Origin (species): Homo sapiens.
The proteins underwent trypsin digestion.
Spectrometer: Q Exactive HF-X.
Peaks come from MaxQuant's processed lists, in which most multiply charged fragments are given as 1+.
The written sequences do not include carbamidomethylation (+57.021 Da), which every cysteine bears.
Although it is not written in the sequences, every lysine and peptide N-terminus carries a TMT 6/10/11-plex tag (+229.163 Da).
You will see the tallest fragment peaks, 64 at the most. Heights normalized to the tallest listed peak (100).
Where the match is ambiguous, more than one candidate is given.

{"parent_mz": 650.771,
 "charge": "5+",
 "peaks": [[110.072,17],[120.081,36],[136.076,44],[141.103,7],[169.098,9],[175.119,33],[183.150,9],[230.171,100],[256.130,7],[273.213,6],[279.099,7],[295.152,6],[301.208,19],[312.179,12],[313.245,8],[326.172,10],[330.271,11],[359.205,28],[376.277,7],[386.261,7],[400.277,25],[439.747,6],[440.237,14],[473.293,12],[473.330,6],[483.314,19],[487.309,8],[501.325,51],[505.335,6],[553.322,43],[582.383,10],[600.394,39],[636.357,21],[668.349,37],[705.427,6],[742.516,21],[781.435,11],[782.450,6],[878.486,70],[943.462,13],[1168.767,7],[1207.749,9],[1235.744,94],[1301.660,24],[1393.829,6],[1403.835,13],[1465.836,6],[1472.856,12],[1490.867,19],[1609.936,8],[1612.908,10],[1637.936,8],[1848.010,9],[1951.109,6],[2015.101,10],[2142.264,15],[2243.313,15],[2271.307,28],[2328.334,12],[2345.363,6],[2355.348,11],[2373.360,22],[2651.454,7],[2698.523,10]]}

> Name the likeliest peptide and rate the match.
AVTVYDKPASFFKETPLDLQHR
How sure: 0.99

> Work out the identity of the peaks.
175.119,y1
312.179,y2
440.237,y3
553.322,y4
668.349,y5
781.435,y6
439.747,y7++
1465.836,y10
1612.908,y11
2015.101,y15
301.208,b1
400.277,b2
501.325,b3
600.394,b4
878.486,b6
1235.744,b7
1403.835,b9
1490.867,b10
1637.936,b11
2142.264,b13
2271.307,b14
295.152,y2-NH3
483.314,b3-H2O
582.383,b4-H2O
1472.856,b10-H2O
2355.348,b15-NH3
273.213,a1
473.330,a3
1207.749,a7
1609.936,a11
2243.313,a14
141.103,PA-CO internal
169.098,PA internal
256.130,PAS internal
279.099,YD internal
326.172,PLD internal
473.293,DK internal
487.309,KE internal
505.335,FK internal
636.357,YDK internal
110.072,imm(H)
120.081,imm(F)
136.076,imm(Y)
230.171,tag ion

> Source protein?
Chitobiosyldiphosphodolichol beta-mannosyltransferase (ALG1, Q9BT22), residues 211 to 232.

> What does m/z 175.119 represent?
The ion y1 gives the peak at m/z 175.119; it corresponds to the last residue (R), charge 1+.